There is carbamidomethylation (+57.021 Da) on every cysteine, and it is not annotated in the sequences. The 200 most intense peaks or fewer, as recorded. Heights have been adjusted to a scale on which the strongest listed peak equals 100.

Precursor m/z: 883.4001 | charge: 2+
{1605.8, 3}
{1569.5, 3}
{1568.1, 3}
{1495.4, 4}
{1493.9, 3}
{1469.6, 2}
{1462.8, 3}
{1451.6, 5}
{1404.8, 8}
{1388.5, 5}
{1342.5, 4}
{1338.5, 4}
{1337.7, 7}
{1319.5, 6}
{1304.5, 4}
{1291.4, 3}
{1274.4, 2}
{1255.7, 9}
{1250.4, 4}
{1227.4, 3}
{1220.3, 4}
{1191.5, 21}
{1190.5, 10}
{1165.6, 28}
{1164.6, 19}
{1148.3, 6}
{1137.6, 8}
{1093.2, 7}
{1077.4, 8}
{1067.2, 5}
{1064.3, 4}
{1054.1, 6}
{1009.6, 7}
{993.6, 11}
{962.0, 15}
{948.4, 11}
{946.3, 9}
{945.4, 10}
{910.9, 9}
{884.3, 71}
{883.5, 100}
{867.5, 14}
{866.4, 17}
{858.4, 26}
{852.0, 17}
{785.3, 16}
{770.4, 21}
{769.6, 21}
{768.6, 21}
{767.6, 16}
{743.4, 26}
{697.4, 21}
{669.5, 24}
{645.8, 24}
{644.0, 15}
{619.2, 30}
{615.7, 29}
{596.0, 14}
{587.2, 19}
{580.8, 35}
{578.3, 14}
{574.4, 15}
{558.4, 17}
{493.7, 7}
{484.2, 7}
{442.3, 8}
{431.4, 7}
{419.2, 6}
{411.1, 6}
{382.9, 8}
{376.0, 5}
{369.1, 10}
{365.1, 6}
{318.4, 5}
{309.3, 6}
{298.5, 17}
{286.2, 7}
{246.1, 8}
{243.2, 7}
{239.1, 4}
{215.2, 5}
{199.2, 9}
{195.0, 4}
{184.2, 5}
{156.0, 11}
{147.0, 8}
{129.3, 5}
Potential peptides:
  VVVMM[+15.9949]GSTSDVAHCEK (85%)
  VVVM[+15.9949]MGSTSDVAHCEK (10%)
Modifications: oxidation on M5; Elemental formula: C71H120N20O26S3; Monoisotopic mass: 1764.7845 Da; Cleavages seen: 8 of 15; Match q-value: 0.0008; Protein match: Bifunctional phosphoribosylaminoimidazole carboxylase/phosphoribosylaminoimidazole succinocarboxamide synthetase isoform X1 (paics, A0AB32TF25); Protein positions: 885-900; Order not fixed by the main ion series: G6-T8, V11-E15
Peak annotations for the leading candidate:
| m/z | ion |
|---|---|
| 858.4 | y7+ |
| 743.4 | y6+ |
| 669.5 | y12++ |
| 558.4 | b5-H2O+ or y10-H2O++ |
| 298.5 | b3+ |
| 596.0 | y11++ |
| 1190.5 | y11+ |
| 945.4 | y8+ |
| 199.2 | b2+ |
| 147.0 | y1+ |
| 1337.7 | y12+ |
| 419.2 | y3-NH3+ |
| 411.1 | b4-H2O+ |
| 1319.5 | y12-H2O+ |
| 1451.6 | y13-NH3+ |
| 1338.5 | y12+ iso1 |
| 1462.8 | a14+ |

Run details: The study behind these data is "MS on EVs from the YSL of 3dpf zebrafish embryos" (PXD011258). Taxonomy: Danio rerio. Recorded for this sample: material: extracellular vesicles. Digest: trypsin. Acquisition details: instrument LTQ Orbitrap, fragmentation HCD. Fragments were measured at unit resolution, so match them within 0.5 m/z.